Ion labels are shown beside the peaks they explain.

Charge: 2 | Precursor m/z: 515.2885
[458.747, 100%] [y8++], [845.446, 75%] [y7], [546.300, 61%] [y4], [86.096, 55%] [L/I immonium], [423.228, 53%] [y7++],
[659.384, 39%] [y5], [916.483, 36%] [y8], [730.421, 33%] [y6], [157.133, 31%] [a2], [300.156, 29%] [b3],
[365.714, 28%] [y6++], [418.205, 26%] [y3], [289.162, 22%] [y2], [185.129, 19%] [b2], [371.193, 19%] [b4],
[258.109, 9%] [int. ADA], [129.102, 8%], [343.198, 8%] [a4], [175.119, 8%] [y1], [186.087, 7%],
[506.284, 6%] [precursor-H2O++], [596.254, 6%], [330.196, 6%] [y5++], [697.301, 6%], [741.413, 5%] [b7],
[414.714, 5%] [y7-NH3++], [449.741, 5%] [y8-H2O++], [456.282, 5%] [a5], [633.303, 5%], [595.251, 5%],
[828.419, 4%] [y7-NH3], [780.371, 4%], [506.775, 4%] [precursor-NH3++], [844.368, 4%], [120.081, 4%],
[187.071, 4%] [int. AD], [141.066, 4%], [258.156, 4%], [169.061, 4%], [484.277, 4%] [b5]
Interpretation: IADALKENR (near certain)
Monoisotopic mass: 1028.5615 Da
Error: +1.0 ppm
Share of listed intensity explained: 92%
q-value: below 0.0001
Protein match: Protein NLRC3 (KIW84_023345, A0A9D4YDX6)
Species: Pisum sativum

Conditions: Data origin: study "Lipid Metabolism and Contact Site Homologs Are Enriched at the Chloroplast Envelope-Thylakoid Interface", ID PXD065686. Material from Lathyrus oleraceus was analysed. Sample conditions: material: chloroplast membrane fraction; extract: sucrose gradient membrane fraction, in-gel tryptic digest. The enzyme used for digestion was trypsin. MS used: Orbitrap Eclipse.